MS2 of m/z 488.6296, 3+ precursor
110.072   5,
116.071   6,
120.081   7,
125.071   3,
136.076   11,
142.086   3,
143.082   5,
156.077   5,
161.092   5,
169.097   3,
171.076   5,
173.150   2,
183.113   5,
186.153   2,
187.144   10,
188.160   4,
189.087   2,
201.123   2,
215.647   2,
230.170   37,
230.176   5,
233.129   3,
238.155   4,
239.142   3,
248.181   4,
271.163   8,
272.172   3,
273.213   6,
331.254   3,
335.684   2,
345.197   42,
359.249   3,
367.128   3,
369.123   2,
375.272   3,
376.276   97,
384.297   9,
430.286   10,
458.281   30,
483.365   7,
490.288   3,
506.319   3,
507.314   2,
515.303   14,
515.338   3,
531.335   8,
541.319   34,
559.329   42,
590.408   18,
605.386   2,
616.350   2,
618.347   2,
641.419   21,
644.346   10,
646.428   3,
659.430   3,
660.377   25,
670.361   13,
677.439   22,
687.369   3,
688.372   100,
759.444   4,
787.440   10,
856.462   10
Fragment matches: 376.276 y1 | 590.408 y3 | 677.439 y4 | 345.197 b1 | 458.281 b2 | 559.329 b3 | 688.372 b4 | 787.440 b5 | 359.249 y1-NH3 | 659.430 y4-H2O | 541.319 b3-H2O | 670.361 b4-H2O | 856.462 b6-H2O | 430.286 a2 | 531.335 a3 | 660.377 a4 | 759.444 a5 | 161.092 ST-CO internal | 171.076 ST-H2O internal | 189.087 ST internal | 230.170 whole tag
Possible identities:
* (+229.16)-DLTEVSTLK(+229.16)	firm, 99%
Elemental formula: C59[13C]8H116N12[15N]2O21; Calculated monoisotopic mass: 1462.8649 Da; Error: +1.4 ppm; Share of listed intensity explained: 71%; Backbone bonds with an ion: 7 of 8; Protein match: DCC-interacting protein 13-beta (APPL2, Q8NEU8); Taxon: Homo sapiens; Observed mass: 1462.867 Da; Residues whose order the peaks leave open: T7-L8

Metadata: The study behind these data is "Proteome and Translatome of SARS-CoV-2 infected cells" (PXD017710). Sample from Homo sapiens. Sample details: run type: fraction series; material: cells; fraction: 4. Proteins were digested with trypsin. Acquisition details: instrument Q Exactive HF, fragmentation HCD.